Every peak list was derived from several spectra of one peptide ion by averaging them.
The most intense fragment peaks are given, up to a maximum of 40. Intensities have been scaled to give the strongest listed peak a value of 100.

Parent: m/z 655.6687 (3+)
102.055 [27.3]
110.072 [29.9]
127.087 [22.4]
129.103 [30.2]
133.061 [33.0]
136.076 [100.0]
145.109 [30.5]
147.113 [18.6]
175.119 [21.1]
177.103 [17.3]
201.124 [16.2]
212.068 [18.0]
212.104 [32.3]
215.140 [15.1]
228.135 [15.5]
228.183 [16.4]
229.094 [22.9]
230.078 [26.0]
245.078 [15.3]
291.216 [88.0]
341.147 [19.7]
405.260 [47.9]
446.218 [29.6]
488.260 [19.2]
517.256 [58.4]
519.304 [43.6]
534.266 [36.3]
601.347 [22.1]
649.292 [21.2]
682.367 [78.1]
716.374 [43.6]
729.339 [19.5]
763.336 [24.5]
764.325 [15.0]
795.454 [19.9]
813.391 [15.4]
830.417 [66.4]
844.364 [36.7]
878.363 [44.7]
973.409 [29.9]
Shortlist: {"(+144.10)-QTNLDNPNEIYNNK(+144.10)": "99%"}
PTMs: an iTRAQ 4-plex tag on the N-terminus and an iTRAQ 4-plex tag on K14; Calculated monoisotopic mass: 1963.9843 Da
Assignments:
136.076 → imm Y
291.216 → y(1)+
682.367 → y(4)+
830.417 → b(6)+
405.260 → y(2)+
519.304 → y(3)+
716.374 → b(5)+
212.104 → internal-NP
145.109 → cleaved tag
102.055 → imm E
230.078 → internal-DN
229.094 → internal-NN
601.347 → b(4)+
795.454 → y(5)+
341.147 → internal-PNE
488.260 → b(3)+
228.135 → internal-NL
813.391 → b(6)-NH3+

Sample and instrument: Organism: Plasmodium falciparum. Fragmentation | HCD.